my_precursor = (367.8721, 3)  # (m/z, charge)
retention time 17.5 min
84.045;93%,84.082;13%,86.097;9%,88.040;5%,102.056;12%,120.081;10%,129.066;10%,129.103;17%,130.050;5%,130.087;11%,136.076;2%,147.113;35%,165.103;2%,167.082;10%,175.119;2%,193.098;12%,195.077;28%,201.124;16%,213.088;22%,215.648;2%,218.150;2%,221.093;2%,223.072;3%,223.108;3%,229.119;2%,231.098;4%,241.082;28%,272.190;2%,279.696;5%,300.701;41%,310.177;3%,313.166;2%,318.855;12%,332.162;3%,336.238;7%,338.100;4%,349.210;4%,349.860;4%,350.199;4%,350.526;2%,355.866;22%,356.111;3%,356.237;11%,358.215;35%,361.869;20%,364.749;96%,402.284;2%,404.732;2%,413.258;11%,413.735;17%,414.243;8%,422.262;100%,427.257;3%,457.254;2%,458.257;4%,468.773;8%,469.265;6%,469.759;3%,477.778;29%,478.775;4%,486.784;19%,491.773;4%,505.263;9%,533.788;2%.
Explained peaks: 147.113 y1 +K | 402.284 y3 +VR | 279.696 y4(2+) +R | 336.238 y5(2+) +L | 364.749 y6(2+) +G | 422.262 y7(2+) +D | 486.784 y8(2+) +E | 129.103 y1-H2O | 130.087 y1-NH3 | 356.237 y6-NH3(2+) | 413.258 y7-H2O(2+) | 477.778 y8-H2O(2+) | 241.082 b2-H2O | 356.111 b3-H2O | 102.056 a1 | 231.098 a2 | 361.869 precursor-H2O(3+) | 84.045 imm. E-H2O | 84.082 imm. K-NH3 | 86.097 imm. L/I | 88.040 imm. D
Interpretation: EEDGLRVRK [0.99]
Modifications: none | Elemental formula: C45H80N16O16 | Calculated mass: 1100.5938 Da | Precursor error: +0.6 ppm | Explained intensity: 61% | Bond coverage: 7 of 8 | Taxon: Mus musculus | Neutral mass: 1100.594 Da | Order taken from the database: V7-R8

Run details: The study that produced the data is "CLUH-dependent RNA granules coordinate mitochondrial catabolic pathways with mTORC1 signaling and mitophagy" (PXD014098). The biological material was derived from Mus musculus. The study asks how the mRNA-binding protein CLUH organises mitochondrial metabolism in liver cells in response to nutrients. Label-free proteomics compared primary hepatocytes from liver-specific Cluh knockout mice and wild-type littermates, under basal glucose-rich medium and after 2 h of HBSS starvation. Protease for the digest: trypsin. Acquisition details: instrument Q Exactive, fragmentation HCD.